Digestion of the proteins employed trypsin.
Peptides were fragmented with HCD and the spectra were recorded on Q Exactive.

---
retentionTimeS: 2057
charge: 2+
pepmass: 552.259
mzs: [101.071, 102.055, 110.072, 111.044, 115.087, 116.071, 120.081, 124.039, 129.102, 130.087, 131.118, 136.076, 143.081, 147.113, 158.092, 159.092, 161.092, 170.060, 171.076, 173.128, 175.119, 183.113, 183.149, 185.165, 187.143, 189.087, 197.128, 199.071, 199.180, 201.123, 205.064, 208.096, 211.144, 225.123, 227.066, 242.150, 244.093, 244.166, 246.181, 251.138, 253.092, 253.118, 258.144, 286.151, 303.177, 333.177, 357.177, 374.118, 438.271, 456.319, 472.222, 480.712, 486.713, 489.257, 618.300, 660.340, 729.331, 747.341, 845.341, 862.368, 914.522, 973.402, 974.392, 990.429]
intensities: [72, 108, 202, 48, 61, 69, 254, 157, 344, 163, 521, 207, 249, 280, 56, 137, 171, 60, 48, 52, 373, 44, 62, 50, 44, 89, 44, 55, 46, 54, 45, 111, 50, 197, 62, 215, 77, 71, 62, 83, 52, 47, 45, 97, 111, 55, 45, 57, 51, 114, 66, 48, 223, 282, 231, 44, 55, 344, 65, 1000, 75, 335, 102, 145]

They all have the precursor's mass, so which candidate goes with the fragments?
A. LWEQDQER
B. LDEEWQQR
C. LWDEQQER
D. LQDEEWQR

D; LQDEEWQR. Matched b and y ions by option: 2 for A, 3 for B, 2 for C and 9 for D.

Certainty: confident, 99%
Marked peaks: 101.07 immonium Q, 102.06 immonium E, 158.09 y1-NH3, 159.09 immonium W, 175.12 y1, 225.12 b2-NH3, 242.15 b2, 244.09 internal-QD, 286.15 y2-NH3, 303.18 y2, 357.18 b3, 374.12 internal-DEE, 486.71 y7-H2O(2+), 489.26 y3, 618.30 y4, 729.33 y5-H2O, 747.34 y5, 845.34 y6-NH3, 862.37 y6, 973.40 y7-NH3, 990.43 y7